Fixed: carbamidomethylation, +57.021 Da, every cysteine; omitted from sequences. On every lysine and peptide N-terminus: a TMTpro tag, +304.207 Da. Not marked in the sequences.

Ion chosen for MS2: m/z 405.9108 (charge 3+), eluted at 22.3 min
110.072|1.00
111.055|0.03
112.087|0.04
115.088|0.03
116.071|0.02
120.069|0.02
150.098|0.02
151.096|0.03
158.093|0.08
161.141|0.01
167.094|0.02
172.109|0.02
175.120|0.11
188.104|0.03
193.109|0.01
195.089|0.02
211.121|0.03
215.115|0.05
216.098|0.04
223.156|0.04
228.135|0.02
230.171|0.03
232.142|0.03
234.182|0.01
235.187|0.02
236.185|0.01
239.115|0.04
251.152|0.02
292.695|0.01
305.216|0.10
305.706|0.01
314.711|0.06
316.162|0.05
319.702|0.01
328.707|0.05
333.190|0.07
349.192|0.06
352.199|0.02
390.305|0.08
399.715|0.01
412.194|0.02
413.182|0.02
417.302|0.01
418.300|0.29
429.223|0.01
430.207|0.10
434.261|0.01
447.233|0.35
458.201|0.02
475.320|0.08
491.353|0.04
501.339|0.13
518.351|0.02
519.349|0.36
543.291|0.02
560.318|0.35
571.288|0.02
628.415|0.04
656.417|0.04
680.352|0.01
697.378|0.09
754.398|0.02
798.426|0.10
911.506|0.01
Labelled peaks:
175.120,y1 +R
232.142,y2 +G
333.190,y3 +T
447.233,y4 +N
560.318,y5 +I
697.378,y6 +H
349.192,y6²⁺
798.426,y7 +T
399.715,y7²⁺
418.300,b1 +L
519.349,b2 +T
328.707,b3²⁺ +H
158.093,y1-NH3
215.115,y2-NH3
316.162,y3-NH3
429.223,y4-H2O
430.207,y4-NH3
543.291,y5-NH3
680.352,y6-NH3
501.339,b2-H2O
319.702,b3-H2O²⁺
390.305,a1
491.353,a2
628.415,a3
188.104,int NT-CO
211.121,int TH-CO
216.098,int NT
223.156,int HI-CO
228.135,int IN
239.115,int TH
251.152,int HI
352.199,int THI
110.072,H immonium
112.087,R-NH3 immonium
305.216,whole tag
Assignment: LTHINTGR
P(correct): 99%
PTMs: only the fixed ones | Molecular formula: C46[13C]7H91N15[15N]2O15 | Calculated mass: 1214.7056 Da | Intensity explained: 85% | Bonds covered: 7 of 7 | Neutral mass: 1214.711 Da

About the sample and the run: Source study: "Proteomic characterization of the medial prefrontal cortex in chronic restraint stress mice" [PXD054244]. The sample was taken from Mus musculus. Experimental condition: material: medial prefrontal cortex. Enzyme used for proteolysis: trypsin. Instrument | Orbitrap Fusion Lumos.